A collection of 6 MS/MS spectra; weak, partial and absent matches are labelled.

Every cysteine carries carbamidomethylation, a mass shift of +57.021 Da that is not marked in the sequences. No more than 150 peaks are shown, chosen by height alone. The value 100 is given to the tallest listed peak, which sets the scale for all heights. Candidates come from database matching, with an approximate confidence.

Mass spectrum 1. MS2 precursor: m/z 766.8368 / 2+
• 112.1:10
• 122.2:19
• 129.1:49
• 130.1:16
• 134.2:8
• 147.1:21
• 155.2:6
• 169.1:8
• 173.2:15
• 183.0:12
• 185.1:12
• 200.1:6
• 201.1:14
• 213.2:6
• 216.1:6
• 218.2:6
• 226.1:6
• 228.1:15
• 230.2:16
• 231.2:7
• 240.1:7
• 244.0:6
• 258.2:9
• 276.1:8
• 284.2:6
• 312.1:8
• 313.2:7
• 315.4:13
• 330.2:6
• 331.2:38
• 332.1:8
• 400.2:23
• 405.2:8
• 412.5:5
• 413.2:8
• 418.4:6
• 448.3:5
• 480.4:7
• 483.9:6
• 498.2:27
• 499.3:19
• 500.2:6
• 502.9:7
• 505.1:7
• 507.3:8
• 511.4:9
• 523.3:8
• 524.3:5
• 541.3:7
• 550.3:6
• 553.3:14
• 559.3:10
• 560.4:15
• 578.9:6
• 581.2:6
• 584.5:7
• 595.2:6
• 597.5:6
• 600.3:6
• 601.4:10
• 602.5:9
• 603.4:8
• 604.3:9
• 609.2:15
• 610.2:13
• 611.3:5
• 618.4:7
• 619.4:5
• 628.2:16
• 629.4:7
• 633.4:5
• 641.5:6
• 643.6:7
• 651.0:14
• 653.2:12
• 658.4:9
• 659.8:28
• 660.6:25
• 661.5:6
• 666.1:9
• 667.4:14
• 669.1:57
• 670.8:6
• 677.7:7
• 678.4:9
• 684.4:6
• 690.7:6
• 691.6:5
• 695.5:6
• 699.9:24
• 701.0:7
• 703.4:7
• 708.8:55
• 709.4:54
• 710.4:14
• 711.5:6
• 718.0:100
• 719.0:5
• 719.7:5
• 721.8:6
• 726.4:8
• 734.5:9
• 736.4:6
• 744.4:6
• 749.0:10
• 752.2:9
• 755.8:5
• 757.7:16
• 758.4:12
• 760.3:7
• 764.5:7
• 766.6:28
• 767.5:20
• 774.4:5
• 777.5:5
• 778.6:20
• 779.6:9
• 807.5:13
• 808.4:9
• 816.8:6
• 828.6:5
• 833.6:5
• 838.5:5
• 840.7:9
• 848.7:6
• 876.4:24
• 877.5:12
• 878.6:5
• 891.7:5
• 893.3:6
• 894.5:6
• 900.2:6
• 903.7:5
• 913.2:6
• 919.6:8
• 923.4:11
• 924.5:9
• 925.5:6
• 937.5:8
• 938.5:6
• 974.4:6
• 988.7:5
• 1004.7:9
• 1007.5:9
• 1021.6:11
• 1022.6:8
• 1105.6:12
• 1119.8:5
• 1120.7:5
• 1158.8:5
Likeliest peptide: EAETKS[Phospho]PLVS[Phospho]PSK - 95%
Modified residues: phosphorylation on S6 and phosphorylation on S10 | Molecular formula: C59H103N15O28P2 | Calculated monoisotopic mass: 1531.6572 Da | Precursor error: +1.2 ppm
Marked peaks:
129.1  y1-H2O
147.1  y1
173.2  a2
183.0  b2-H2O
201.1  b2
312.1  b3-H2O
330.2  b3
331.2  y3
400.2  y4-H3PO4
413.2  b4-H2O
498.2  y4
541.3  b5-H2O
559.3  b5
628.2  b6-H3PO4
629.4  b6-H3PO4 iso1
709.4  y7-H3PO4
718.0  parent-H3PO4^2+
726.4  b6
807.5  y7
838.5  b8-H3PO4
876.4  y8-H3PO4
877.5  y8-H3PO4 iso1
937.5  b9-H3PO4
974.4  y8
1004.7  y9-H3PO4
1105.6  y10-H3PO4

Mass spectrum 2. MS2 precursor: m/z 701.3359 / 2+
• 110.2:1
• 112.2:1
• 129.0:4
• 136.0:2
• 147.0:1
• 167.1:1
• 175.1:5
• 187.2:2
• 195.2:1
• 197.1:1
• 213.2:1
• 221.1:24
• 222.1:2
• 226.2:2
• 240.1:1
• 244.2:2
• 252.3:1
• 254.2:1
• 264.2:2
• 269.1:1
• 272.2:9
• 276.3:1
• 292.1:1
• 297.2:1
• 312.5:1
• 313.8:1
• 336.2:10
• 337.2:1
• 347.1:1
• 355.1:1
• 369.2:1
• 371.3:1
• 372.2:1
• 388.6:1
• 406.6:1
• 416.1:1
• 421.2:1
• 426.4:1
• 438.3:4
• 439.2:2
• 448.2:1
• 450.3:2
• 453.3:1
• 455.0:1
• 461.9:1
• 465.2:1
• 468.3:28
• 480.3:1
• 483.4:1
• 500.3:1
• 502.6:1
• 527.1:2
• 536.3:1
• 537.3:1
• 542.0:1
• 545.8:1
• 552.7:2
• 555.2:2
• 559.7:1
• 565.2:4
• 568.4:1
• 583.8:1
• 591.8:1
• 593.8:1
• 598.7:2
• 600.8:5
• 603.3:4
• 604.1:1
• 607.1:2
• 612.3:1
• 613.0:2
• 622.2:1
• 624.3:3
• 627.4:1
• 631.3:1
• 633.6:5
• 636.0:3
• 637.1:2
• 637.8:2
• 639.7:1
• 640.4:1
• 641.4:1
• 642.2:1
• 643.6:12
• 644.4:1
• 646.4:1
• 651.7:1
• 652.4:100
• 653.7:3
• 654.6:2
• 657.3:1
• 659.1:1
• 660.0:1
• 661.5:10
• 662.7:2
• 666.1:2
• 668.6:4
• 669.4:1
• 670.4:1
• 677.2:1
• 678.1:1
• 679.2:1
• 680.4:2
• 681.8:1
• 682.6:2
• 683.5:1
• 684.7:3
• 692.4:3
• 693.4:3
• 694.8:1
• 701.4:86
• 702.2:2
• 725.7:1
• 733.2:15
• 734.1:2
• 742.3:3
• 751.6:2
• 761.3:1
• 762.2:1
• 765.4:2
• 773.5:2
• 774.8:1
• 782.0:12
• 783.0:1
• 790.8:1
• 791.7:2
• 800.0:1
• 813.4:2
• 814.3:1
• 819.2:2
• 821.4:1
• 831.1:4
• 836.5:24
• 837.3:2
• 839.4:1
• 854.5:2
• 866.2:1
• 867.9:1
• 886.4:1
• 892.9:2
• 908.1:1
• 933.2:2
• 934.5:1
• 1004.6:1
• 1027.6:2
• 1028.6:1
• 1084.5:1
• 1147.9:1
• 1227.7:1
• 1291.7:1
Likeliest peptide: SLTS[Phospho]PAAPEHRR - 70% or S[Phospho]LTSPAAPEHRR - 15% or SLT[Phospho]SPAAPEHRR - 10%
Marked peaks for the first candidate:
175.1  y1
468.3  y3 or b5-H3PO4
652.4  parent-H3PO4^2+
692.4  parent-H2O^2+
836.5  y7 or b9-H3PO4

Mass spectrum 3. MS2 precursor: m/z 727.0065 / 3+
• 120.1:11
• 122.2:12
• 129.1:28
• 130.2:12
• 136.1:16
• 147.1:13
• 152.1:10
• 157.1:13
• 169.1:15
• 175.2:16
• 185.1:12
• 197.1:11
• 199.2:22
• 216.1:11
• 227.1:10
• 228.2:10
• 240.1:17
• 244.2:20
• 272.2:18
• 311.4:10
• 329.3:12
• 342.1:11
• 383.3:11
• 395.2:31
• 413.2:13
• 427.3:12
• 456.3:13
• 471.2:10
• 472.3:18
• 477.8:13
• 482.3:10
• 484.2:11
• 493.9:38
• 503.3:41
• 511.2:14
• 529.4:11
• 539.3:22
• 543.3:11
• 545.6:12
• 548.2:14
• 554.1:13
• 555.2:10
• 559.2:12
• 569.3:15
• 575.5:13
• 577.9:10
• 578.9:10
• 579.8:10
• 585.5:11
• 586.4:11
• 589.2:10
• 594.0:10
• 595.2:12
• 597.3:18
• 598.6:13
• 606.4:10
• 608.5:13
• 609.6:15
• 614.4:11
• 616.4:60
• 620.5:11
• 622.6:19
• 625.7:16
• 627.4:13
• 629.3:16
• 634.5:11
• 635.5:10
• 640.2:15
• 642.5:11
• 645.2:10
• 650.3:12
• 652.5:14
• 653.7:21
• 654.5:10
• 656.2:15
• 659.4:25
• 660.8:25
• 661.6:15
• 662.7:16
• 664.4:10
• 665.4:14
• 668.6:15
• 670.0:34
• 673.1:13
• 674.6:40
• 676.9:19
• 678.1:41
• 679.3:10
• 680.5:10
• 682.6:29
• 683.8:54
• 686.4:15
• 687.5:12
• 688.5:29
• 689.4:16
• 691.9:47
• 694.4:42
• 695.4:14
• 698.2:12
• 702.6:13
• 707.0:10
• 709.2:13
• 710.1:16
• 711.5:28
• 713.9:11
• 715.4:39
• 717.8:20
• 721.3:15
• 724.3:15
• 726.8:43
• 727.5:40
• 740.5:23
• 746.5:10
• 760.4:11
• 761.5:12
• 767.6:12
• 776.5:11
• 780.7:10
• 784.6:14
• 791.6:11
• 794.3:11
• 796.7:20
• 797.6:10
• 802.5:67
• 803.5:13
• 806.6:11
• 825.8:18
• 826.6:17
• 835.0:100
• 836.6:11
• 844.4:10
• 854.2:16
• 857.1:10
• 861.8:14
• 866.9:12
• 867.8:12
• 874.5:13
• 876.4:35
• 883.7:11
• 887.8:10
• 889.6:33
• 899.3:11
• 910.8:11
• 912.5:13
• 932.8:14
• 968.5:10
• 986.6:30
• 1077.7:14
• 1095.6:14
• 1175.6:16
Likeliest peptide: ESLT[Phospho]PGREENPSSVLAQER - 90% or ES[Phospho]LTPGREENPSSVLAQER - 5%
Modified residues: phosphorylation on T4 | Molecular formula: C86H144N27O37P | Calculated monoisotopic mass: 2177.9954 Da | Precursor error: +1.0 ppm
Marked peaks for the first candidate:
157.1  y1-H2O
175.2  y1
413.2  b4-H3PO4
493.9  y9^2+
503.3  y4
511.2  b4
616.4  y5
665.4  b6
683.8  b13-H3PO4^2+
694.4  parent-H3PO4^3+
715.4  y6
802.5  y7
803.5  y7 iso1
835.0  y15^2+
874.5  b16^2+
876.4  y16-H3PO4^2+
889.6  y8
986.6  y9
1095.6  b10-H3PO4

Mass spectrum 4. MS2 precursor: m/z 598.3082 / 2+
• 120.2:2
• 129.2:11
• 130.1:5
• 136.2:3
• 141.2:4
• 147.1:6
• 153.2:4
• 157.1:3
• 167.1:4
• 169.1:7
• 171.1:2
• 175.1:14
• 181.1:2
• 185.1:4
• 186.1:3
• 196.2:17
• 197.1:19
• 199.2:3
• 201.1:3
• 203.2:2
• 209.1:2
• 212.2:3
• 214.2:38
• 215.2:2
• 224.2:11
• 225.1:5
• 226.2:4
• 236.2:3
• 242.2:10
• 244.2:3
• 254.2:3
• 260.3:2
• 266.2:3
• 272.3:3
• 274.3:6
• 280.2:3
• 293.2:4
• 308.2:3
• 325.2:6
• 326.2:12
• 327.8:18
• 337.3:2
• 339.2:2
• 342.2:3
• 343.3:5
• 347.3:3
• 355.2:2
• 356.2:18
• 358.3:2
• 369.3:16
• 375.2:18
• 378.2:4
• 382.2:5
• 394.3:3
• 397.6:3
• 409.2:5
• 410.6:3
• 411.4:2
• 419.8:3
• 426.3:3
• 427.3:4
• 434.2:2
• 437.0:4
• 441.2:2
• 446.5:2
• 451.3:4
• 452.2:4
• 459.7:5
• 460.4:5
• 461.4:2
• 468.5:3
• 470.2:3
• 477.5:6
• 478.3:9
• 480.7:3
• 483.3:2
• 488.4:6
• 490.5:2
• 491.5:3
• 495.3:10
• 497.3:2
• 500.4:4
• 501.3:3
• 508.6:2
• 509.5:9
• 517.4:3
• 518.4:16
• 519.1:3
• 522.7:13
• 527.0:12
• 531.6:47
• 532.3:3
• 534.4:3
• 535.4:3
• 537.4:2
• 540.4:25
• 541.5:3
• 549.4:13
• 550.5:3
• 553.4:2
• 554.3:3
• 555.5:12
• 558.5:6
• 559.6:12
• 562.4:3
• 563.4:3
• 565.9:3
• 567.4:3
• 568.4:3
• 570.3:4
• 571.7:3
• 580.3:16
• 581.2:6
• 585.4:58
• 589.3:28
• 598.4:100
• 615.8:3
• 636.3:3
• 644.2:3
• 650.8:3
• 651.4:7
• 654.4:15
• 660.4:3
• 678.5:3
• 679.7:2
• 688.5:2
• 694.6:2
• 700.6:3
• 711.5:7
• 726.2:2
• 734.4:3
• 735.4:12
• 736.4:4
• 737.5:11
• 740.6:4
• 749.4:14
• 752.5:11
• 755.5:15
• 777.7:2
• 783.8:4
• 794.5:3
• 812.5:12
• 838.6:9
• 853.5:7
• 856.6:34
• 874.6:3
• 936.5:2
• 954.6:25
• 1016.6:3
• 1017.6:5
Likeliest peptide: QITTS[Phospho]PITVR - 99%
Modified residues: phosphorylation on S5 | Molecular formula: C48H87N14O19P | Calculated monoisotopic mass: 1194.6010 Da | Precursor error: +0.7 ppm
Marked peaks:
175.1  y1
214.2  a2
224.2  b2-H2O
242.2  b2
274.3  y2
325.2  b3-H2O
326.2  b3-NH3
327.8  y6-H3PO4^2+
343.3  b3
375.2  y3
426.3  b4-H2O
488.4  y4
549.4  parent-H3PO4^2+
567.4  y5-H2O
585.4  y5
589.3  parent-H2O^2+
654.4  y6-H3PO4
734.4  y6-H2O
735.4  y6-NH3
736.4  y6-NH3 iso1
752.5  y6
755.5  y7-H3PO4
853.5  y7
856.6  y8-H3PO4
954.6  y8

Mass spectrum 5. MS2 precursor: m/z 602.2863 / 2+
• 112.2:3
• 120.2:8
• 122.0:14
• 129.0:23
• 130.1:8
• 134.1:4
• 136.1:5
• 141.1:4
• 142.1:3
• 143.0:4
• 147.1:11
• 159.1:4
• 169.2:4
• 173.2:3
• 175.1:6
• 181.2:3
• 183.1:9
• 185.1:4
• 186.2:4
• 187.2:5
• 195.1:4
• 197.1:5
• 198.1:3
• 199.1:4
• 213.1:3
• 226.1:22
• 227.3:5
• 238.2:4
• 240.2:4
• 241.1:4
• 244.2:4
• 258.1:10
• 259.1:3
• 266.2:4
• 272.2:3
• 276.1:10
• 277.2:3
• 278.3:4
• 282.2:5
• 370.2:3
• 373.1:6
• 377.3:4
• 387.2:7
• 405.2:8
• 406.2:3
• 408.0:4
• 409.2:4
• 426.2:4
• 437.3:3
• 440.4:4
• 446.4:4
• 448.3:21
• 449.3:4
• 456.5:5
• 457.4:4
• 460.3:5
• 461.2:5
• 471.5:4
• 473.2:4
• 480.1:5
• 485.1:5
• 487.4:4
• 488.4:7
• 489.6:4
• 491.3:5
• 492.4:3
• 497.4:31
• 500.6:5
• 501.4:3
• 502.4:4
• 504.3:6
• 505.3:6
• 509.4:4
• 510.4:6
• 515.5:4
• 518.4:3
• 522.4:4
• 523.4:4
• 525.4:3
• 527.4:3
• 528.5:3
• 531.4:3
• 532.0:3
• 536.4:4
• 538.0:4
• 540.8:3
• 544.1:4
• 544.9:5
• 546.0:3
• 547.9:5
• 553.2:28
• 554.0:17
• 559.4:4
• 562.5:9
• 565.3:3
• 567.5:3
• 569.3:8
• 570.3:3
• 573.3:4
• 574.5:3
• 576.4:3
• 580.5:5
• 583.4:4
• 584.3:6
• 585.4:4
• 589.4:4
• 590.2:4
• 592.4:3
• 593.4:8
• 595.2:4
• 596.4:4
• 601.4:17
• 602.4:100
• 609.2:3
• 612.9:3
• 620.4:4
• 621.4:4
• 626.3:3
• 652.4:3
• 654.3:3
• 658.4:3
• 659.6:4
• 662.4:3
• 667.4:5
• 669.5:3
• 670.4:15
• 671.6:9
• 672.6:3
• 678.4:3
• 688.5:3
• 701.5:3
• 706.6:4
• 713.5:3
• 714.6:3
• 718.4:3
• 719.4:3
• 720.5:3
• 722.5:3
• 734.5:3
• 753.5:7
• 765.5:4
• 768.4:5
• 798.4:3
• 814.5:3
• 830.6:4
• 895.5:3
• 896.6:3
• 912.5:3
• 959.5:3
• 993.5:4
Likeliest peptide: FQKT[Phospho]LTEEK - 40% or FQKTLT[Phospho]EEK - 40% or SDPRQSQEEK - 5%
Marked peaks for the first candidate:
129.0  y1-H2O
147.1  y1
258.1  b2-H2O
276.1  b2 or y2
405.2  y3
406.2  y3 iso1
553.2  parent-H3PO4^2+
593.4  parent-H2O^2+
959.5  b8-H3PO4

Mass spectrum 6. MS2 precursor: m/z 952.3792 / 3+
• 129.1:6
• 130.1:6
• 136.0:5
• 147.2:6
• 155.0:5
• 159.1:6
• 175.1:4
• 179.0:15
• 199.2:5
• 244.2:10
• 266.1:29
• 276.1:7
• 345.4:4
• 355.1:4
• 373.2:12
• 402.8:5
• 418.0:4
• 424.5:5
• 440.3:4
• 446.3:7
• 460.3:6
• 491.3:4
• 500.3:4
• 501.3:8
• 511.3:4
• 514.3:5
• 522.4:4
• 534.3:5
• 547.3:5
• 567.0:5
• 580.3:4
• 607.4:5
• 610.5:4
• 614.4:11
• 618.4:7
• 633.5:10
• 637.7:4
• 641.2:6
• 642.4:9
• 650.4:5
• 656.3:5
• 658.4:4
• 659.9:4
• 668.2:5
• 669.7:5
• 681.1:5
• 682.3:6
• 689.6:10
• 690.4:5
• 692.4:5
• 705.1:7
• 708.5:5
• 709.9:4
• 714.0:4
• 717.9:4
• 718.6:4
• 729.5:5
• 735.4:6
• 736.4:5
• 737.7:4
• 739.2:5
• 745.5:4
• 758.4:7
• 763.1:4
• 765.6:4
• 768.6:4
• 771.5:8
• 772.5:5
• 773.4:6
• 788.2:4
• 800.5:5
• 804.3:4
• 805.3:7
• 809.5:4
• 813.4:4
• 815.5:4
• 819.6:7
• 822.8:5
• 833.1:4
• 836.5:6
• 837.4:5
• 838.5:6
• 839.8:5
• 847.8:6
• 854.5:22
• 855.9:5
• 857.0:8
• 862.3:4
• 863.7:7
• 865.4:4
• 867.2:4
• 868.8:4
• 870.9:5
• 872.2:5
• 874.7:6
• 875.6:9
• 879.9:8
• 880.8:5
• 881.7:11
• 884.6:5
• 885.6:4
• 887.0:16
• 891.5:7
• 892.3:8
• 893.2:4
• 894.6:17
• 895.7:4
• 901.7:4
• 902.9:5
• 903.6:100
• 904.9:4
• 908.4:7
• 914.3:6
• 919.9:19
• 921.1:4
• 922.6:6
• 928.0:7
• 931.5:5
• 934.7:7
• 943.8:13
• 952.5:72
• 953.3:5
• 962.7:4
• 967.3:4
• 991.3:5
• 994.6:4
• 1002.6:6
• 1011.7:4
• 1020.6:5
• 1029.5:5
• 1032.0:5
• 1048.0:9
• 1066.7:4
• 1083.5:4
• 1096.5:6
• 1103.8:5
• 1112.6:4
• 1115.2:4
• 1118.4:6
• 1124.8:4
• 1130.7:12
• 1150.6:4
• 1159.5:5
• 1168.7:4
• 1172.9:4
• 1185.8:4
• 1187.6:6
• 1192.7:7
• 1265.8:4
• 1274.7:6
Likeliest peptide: S[Phospho]RTLS[Phospho]QSSESGTLSSGPPGHTM[Oxidation]EVSC - 25% or SRT[Phospho]LS[Phospho]QSSESGTLSSGPPGHTM[Oxidation]EVSC - 25% or S[Phospho]RT[Phospho]LSQSSESGTLSSGPPGHTM[Oxidation]EVSC - 20%
Marked peaks for the first candidate:
179.0  y1
266.1  y2
641.2  y5
642.4  b12-H3PO4^2+
735.4  b6-H3PO4
854.5  b16-H2O^2+
892.3  a7
919.9  parent-H3PO4^3+
1130.7  y10

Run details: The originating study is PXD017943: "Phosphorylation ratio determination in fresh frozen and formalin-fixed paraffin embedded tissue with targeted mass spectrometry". The origin of the sample is Homo sapiens. The experiment used Orbitrap Fusion Lumos as its mass spectrometer. Fragment tolerance: 0.5 m/z.